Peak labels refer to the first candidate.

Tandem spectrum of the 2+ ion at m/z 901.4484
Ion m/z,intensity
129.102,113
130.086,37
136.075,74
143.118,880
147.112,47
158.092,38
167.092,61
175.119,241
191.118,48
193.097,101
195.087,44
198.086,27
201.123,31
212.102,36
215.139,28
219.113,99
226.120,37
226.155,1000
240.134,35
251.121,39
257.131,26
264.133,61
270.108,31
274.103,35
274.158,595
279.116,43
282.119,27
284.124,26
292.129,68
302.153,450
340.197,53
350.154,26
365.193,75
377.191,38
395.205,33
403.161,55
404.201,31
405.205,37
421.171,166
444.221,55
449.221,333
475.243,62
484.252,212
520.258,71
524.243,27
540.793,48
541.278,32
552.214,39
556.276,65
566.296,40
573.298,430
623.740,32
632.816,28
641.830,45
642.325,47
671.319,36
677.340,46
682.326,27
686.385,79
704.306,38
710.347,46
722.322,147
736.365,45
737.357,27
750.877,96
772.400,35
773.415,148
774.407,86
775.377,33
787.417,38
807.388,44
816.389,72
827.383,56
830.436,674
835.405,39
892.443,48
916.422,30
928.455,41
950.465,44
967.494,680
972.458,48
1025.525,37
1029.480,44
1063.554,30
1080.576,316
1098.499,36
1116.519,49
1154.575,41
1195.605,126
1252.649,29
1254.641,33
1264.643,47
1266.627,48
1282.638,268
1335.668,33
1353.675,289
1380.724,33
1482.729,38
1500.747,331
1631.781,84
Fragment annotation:
a1	143.118
y9	967.494
y8	830.436
a2	274.158
b2	302.153
y5	573.298
b3	449.221
y14	1500.747
y10	1080.576
y13	1353.675
y12	1282.638
y1	175.119
y9(2+)	484.252
FASD internal	421.171
y7	773.415
b6	722.322
y11	1195.605
FA internal	219.113
y14(2+)	750.877
y15	1631.781
y6	686.385
y15(2+)	816.389
b4	520.258
y5-NH3	556.276
y9-H2O(2+)	475.243
HG-CO internal	167.092
b10	1116.519
b8	972.458
y10(2+)	540.793
prec-H2O(2+)	892.443
FA-CO internal	191.118
y13(2+)	677.340
y9-NH3	950.465
y15-H2O(2+)	807.388
b9	1029.480
HG internal	195.087
MF internal	279.116
b7	835.405
MF-CO internal	251.121
y1-NH3	158.092
y14-H2O	1482.729
b6-H2O	704.306
y3	405.205
b10-H2O	1098.499
ASD internal	274.103
y13-H2O	1335.668
IHGS internal	395.205
SL internal	201.123
y10-NH3	1063.554
y12-H2O(2+)	632.816
HGS internal	282.119
MFA internal	350.154
Possible peptides:
  [Carbamidomethyl]-LMFASDIHGSLPATER	very likely, 85%
Modifications: carbamidomethylation on the N-terminus
Molecular formula: C78H124N22O25S
Calculated monoisotopic mass: 1800.8829 Da
Matched intensity: 72%
Bond coverage: 13 of 15
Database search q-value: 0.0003
Measured neutral mass: 1800.882 Da

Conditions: Organism of origin: Escherichia coli. The proteins underwent trypsin digestion. Mass spectrometer Q Exactive, fragmentation HCD.